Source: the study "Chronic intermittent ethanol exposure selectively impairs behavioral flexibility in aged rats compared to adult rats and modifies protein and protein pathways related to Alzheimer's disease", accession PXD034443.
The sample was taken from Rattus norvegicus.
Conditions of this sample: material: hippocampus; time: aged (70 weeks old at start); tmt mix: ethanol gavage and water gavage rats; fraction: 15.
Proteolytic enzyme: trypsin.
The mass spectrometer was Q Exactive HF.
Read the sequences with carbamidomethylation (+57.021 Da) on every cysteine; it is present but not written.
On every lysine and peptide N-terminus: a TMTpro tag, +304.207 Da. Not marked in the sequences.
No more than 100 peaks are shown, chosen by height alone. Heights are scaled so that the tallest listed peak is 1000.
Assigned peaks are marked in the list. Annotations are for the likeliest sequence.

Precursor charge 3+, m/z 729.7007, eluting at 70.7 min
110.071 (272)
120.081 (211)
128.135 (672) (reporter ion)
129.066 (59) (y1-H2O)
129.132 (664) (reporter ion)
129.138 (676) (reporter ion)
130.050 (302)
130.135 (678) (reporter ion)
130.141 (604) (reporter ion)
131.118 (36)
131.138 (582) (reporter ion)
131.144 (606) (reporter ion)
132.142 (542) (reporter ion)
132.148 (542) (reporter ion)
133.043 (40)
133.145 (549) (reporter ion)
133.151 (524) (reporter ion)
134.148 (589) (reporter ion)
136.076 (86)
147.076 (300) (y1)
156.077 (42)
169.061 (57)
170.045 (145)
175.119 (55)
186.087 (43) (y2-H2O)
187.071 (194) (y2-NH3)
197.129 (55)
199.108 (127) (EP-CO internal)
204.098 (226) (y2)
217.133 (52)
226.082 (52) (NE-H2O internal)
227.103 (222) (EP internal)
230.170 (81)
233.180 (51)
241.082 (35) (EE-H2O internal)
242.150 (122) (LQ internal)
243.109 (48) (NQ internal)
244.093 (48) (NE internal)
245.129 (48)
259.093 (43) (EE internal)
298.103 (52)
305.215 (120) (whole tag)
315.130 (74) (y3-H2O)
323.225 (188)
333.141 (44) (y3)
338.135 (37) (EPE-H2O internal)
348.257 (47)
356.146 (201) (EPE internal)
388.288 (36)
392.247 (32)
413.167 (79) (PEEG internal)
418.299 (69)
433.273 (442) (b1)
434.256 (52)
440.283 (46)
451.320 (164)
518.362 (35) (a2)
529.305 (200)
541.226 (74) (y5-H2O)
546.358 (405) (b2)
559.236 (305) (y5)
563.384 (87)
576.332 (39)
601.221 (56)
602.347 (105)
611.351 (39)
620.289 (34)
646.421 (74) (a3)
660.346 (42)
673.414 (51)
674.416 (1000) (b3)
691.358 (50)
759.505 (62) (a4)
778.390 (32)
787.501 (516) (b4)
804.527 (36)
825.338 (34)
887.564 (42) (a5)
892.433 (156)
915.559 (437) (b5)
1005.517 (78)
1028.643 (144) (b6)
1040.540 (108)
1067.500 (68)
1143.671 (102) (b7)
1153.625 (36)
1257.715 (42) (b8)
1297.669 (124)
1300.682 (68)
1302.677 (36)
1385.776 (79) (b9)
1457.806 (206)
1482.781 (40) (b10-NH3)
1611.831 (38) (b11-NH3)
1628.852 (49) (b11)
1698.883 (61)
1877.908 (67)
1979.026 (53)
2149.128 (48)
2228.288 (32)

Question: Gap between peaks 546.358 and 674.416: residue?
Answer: The gap comes to 128.058. The residue that fits is glutamine (Q), residue mass 128.059.

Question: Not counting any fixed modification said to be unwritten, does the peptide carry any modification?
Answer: No reportable modification.

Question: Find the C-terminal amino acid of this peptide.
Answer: Glutamine, symbol Q.

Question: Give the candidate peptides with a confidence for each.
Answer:
1) QLQIQIDNQNEPEEGQ [high, 99%]

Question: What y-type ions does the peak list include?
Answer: y1, y2, y3 and y5.

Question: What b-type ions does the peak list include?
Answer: b1, b2, b3, b4, b5, b6, b7, b8, b9 and b11.

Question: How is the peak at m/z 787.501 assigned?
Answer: The peak at m/z 787.501 is the ion b4, which here means the first 4 residues (QLQI), charge 1+.

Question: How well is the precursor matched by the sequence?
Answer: Compared with the calculated m/z (729.6998), the error amounts to +1.2 ppm.